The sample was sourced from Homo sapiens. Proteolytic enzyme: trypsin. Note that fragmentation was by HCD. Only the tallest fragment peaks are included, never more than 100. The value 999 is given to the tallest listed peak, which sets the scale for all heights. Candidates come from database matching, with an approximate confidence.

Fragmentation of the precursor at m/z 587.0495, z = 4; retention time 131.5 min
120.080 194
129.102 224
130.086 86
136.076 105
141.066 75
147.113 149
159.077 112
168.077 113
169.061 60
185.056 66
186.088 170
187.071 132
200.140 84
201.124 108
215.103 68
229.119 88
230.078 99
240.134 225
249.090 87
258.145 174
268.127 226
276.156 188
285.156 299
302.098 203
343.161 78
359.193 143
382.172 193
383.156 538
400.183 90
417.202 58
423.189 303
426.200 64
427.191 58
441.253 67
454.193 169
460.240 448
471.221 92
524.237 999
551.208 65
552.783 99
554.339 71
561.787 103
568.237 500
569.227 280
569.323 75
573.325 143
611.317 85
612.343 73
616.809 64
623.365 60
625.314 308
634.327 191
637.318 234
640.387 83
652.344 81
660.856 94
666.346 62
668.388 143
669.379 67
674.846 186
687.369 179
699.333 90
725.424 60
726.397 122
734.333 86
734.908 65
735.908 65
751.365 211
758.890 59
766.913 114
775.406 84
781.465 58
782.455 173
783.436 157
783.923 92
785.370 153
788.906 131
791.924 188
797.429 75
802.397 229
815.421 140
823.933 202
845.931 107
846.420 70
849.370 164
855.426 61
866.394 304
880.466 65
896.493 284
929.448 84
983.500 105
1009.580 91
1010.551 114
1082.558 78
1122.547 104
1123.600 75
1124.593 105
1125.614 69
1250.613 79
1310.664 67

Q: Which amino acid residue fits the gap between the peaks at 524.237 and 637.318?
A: A residue mass of 113.084, that of leucine or isoleucine (L/I), matches the observed gap of 113.081.

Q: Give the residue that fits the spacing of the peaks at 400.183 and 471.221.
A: Peak-to-peak difference 71.038; matches alanine (A), residue mass 71.037.

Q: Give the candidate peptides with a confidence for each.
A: QGVDADINGLRQVLDNLTM[+15.9949]EK (firm)

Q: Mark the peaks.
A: y1 147.113, y2 276.156, y3 423.189, y4 524.237, y5 637.318, y6 751.365, y7 866.394, y13(2+) 766.913, y14(2+) 823.933, y15(2+) 880.466, b2 186.088, b3 285.156, b4 400.183, b5 471.221, b7 699.333, b12(2+) 634.327, y1-18 129.102, y1-17 130.086, y2-18 258.145, y3-64 359.193, y4-64 460.240, y5-64 573.325, y6-64 687.369, y6-17 734.333, y7-64 802.397, y7-17 849.370, y13-64(2+) 734.908, y14-17(2+) 815.421, b2-18 168.077, b2-17 169.061, b3-17 268.127, b4-18 382.172, b4-17 383.156, b5-17 454.193, b6-18 568.237, b6-17 569.227, b11-17 1122.547, b11-17(2+) 561.787, b12-17 1250.613, b12-18(2+) 625.314, b13-18(2+) 674.846, b15-18(2+) 788.906, b16-18(2+) 845.931, b16-17(2+) 846.420, internal-DA-28 159.077, internal-DA 187.071, internal-DI-28 201.124, internal-VD 215.103, internal-DI 229.119, internal-DN 230.078, internal-TM[+15.9949] 249.090, internal-DAD 302.098, internal-DIN 343.161

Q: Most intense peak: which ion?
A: That peak, m/z 524.237, is y4: the last 4 residues (TMEK), charge 1+.